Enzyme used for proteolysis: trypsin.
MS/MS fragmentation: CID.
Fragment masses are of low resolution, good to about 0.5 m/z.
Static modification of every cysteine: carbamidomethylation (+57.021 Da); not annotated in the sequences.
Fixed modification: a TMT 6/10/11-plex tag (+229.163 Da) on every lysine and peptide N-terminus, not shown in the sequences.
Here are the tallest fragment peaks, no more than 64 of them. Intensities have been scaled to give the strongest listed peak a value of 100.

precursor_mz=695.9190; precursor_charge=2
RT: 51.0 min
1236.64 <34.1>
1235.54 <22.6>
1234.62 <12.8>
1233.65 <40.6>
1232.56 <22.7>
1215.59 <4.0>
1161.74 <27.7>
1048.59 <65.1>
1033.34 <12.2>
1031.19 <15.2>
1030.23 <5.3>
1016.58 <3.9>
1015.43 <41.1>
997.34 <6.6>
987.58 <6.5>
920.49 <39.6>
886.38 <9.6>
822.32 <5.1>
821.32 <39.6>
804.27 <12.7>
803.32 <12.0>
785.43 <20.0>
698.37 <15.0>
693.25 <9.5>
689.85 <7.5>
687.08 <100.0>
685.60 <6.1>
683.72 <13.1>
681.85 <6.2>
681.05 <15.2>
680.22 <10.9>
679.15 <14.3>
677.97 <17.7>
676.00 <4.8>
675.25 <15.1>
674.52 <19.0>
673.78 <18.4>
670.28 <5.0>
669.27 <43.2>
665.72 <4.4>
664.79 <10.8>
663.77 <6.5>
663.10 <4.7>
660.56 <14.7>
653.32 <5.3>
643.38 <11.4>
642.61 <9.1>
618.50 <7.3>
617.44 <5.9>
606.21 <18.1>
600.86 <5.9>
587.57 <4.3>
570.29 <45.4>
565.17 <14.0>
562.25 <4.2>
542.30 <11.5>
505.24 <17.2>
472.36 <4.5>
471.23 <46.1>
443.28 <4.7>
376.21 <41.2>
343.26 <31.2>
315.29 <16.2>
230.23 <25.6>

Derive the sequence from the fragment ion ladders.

Precursor neutral mass is 1389.823 Da (m/z 695.9190, charge state 2+).

From a start of water plus a proton (19.018), the y ions read from the C-terminal end:
y1 376.21: +357.19 = K(+229.16)
y2 505.24: +129.03 = E
y3 606.21: +100.97 = T
y4 693.25: +87.04 = S
y5 821.32: +128.07 = Q
y6 920.49: +99.17 = V
y7 1048.59: +128.10 = Q
Difference between MH+ and the last y ion: 342.24 = L/I with the terminal +229.16

The b series goes from the N-terminus, and its starting value is a proton (1.007):
b1 343.26: +342.25 = L/I with the terminal +229.16
b2 471.23: +127.97 = Q
b3 570.29: +99.06 = V
b4 698.37: +128.08 = Q
b5 785.43: +87.06 = S
b6 886.38: +100.95 = T
b7 1015.43: +129.05 = E
Taking water and the last b ion from MH+ leaves 357.39 = K(+229.16)

LQVQSTEK is the matched peptide, and its calculated mass is 1389.823 Da. These steps cannot tell L from I.

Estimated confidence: firm, 99%
Fragment ions:
a1 315.29
b1 343.26
y1 376.21
a2 443.28
b2 471.23
b2 iso1 472.36
y2 505.24
a3 542.30
b3 570.29
y3 606.21
y4-H2O 675.25
prec-H2O(2+) 687.08
y4 693.25
b4 698.37
b5 785.43
y5-H2O 803.32
y5-NH3 804.27
y5 821.32
y5 iso1 822.32
b6 886.38
y6 920.49
a7 987.58
b7-H2O 997.34
b7 1015.43
b7 iso1 1016.58
y7 1048.59